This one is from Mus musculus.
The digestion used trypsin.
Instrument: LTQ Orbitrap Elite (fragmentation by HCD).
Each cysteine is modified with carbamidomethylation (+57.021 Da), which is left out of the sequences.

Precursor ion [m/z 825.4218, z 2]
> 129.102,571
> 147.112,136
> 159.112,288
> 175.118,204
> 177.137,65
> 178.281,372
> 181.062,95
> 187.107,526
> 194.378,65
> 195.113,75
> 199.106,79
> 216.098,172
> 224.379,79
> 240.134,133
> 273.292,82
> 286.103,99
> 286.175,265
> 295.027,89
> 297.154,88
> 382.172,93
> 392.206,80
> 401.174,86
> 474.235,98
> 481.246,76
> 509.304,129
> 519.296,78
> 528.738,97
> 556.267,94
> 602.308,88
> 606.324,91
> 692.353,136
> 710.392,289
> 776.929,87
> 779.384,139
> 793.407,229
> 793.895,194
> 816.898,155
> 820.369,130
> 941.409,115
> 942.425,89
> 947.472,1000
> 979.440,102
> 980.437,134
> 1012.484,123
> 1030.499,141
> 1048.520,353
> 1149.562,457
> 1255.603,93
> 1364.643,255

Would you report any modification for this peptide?
No, there is none to report.

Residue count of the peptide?
It has 17 residues.

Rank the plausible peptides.
SVVSQTTPASSNVASSK - almost certain, 99%

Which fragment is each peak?
129.102 [y1-H2O], 147.112 [y1], 159.112 [a2], 187.107 [b2], 199.106 [int. TP], 216.098 [int. SQ], 286.175 [b3], 392.206 [y4], 474.235 [y10++], 556.267 [int. PASSNV], 602.308 [b6], 692.353 [y7], 779.384 [y8], 816.898 [parent-NH3++], 947.472 [y10], 1030.499 [y11-H2O], 1048.520 [y11], 1149.562 [y12], 1364.643 [y14]

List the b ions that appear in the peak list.
b2, b3 and b6.

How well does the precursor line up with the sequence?
Theoretical m/z = 825.4207, thus error = +1.4 ppm.